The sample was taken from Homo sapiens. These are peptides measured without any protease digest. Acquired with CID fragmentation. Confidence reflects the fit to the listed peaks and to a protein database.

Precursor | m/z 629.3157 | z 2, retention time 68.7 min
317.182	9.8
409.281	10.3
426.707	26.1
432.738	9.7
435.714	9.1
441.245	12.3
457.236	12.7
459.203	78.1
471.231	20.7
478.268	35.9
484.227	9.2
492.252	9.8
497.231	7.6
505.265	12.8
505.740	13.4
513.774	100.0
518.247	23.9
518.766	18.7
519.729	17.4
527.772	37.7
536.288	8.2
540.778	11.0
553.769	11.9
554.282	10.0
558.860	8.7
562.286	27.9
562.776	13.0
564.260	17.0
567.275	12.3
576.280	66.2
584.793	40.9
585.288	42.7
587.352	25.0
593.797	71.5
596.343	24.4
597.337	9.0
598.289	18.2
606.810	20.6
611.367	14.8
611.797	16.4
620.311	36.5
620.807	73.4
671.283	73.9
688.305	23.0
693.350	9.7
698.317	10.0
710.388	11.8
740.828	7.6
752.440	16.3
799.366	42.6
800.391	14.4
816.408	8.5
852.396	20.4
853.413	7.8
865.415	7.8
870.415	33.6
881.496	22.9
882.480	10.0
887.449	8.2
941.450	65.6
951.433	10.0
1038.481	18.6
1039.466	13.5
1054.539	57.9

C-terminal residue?
Alanine [A].

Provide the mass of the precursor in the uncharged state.
1256.617 Da, where the mass equals 2 times (m/z − 1.00728).

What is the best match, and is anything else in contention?
1. [+42.0106]-MERPDKAALNA, secure

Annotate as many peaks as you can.
| m/z | ion |
|---|---|
| 317.182 | y3 |
| 426.707 | b7-H2O^2 |
| 435.714 | b7^2 |
| 459.203 | b3 |
| 471.231 | b8^2 |
| 478.268 | y9^2 |
| 518.766 | b9-H2O^2 |
| 527.772 | b9^2 |
| 576.280 | b10-NH3^2 |
| 584.793 | b10^2 |
| 587.352 | y6 |
| 596.343 | int PDKAAL |
| 620.311 | prec-H2O^2 |
| 620.807 | prec-NH3^2 |
| 671.283 | b5 |
| 852.396 | b7-H2O |
| 870.415 | b7 |
| 941.450 | b8 |
| 1054.539 | b9 |

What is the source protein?
Vacuolar ATPase assembly integral membrane protein VMA21 (VMA21, Q3ZAQ7), residues 1 to 11.

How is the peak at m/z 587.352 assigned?
Assignment for m/z 587.352: y6, i.e. the last 6 residues (KAALNA), charge 1+.

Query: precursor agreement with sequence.
Error in ppm: -1.2 (calculated m/z 629.3164).